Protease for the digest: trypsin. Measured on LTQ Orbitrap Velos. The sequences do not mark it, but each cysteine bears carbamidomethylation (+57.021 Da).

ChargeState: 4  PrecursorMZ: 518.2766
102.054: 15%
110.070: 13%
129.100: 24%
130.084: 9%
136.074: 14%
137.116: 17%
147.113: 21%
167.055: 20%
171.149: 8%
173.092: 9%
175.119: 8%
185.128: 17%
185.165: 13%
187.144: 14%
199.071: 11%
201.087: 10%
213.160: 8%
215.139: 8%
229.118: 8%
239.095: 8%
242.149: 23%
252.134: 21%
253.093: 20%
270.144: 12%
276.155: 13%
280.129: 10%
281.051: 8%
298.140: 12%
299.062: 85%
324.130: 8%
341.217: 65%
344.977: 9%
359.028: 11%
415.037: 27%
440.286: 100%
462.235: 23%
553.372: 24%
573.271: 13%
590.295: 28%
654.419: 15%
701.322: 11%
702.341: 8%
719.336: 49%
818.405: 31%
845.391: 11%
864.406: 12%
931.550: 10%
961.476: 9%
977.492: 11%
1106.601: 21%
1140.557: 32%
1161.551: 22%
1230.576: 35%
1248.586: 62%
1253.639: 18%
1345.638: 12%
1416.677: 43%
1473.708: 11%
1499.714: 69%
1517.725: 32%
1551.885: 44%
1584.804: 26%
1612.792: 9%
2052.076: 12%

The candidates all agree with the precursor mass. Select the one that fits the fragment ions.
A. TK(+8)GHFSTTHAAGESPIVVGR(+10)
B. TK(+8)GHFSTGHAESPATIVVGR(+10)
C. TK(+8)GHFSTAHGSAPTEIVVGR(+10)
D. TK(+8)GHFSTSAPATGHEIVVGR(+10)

Choose B, TK(+8)GHFSTGHAESPATIVVGR(+10).

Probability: 99%
Assignments:
imm E: 102.054
imm H: 110.070
y1: 185.128
y2: 242.149
int PAT-H2O: 252.134
int PAT: 270.144
y3: 341.217
y4: 440.286
y5: 553.372
y6: 654.419
b9: 961.476
b11: 1161.551
b12-H2O: 1230.576
b12: 1248.586
b13: 1345.638
b14: 1416.677
b15-H2O: 1499.714
b15: 1517.725
b16-H2O: 1612.792